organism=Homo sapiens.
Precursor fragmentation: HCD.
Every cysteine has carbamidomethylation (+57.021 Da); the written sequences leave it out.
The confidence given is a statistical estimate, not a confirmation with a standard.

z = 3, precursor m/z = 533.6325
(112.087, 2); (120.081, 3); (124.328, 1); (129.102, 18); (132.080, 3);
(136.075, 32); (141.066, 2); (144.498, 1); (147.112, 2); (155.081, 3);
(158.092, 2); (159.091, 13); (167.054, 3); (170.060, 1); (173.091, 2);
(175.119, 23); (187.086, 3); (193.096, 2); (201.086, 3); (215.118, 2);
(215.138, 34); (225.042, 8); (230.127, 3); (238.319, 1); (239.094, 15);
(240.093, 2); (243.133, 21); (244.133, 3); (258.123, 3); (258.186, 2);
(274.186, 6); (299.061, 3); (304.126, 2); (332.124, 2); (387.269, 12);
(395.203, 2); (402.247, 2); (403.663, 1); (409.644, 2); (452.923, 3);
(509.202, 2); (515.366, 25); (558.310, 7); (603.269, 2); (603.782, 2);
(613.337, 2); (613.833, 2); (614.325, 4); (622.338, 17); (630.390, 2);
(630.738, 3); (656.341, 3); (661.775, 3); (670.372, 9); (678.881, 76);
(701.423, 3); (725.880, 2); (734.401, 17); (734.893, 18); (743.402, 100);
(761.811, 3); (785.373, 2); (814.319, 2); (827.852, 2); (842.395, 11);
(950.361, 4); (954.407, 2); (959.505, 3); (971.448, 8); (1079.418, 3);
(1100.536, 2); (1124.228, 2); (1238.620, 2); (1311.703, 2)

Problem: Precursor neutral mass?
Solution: The calculation (m/z − 1.00728) × 3 returns 1597.876 Da.

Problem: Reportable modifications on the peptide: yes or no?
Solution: Negative.

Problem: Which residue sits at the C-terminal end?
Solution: It is arginine (R).

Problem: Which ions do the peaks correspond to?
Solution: y1+ +R (175.12), y2+ +V (274.19), y3+ +L (387.27), y4+ +K (515.37), y4++ (258.19), y5+ +D (630.39), y6+ +A (701.42), y8+ +EE (959.51), y9++ +R (558.31), y10++ +Q (622.34), y11++ +L (678.88), y11+++ (452.92), y12++ +E (743.40), b2+ +IE (243.13), y1-NH3+ (158.09), y10-H2O++ (613.34), y11-NH3++ (670.37), y12-H2O++ (734.40), y12-NH3++ (734.89), a2+ (215.14), internal EA-CO (173.09), internal EA (201.09), imm R-NH3 (112.09), y10-H2O++ 13C (613.83)

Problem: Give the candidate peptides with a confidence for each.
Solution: IELQREEADKLVR, confident, 99%